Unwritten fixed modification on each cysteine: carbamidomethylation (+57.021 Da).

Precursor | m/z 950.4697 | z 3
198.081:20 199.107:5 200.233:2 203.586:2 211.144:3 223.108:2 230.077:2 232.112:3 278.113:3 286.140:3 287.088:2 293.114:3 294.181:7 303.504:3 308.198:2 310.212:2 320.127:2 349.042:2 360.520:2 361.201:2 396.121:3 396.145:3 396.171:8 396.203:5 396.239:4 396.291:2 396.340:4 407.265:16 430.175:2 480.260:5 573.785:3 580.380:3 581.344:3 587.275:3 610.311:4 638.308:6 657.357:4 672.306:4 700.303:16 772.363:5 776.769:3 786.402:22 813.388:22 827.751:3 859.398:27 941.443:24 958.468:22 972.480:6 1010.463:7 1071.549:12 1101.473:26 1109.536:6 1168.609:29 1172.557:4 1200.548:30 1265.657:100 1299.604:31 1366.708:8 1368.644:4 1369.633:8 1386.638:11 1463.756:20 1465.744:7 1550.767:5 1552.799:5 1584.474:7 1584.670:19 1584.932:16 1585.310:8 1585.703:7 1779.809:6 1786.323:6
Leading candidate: YNDAVHLQCVVSPTPPLVSYEWFK
Certainty: 0.99
Modified residues: only the fixed ones | Elemental formula: C133H193N31O37S | Theoretical neutral mass: 2848.3894 Da | Share of listed intensity explained: 68% | Cleavages seen: 17 of 23 | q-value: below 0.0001 | Precursor neutral mass: 2848.387 Da | Order taken from the database: Y1-N2, D3-H6, Y20-E21, F23-K24
Fragment ions: y2 (294.181); y3 (480.260); y5 (772.363); y6 (859.398); y7 (958.468); y8 (1071.549); y9 (1168.609); y10 (1265.657); y11 (1366.708); y12 (1463.756); y13 (1550.767); b2 (278.113); b6 (700.303); b7 (813.388); b8 (941.443); b9 (1101.473); b10 (1200.548); b11 (1299.604); b12 (1386.638); b12-H2O (1368.644); b12-NH3 (1369.633); a6 (672.306); a10 (1172.557); internal PT (199.107); internal PL (211.144); internal ND (230.077); internal DAV (286.140); internal YE (293.114); internal PPL (308.198); internal PLV (310.212); internal PPLV (407.265); internal PPLVSY (657.357)

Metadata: Sample origin: Schistosoma mansoni. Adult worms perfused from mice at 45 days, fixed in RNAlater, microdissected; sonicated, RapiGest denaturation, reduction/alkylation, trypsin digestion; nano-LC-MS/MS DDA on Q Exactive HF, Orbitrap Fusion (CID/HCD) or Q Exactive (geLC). Conditions of this sample: material: esophageal fragment; time: adult, 45 days after mouse infection. The digestion used trypsin.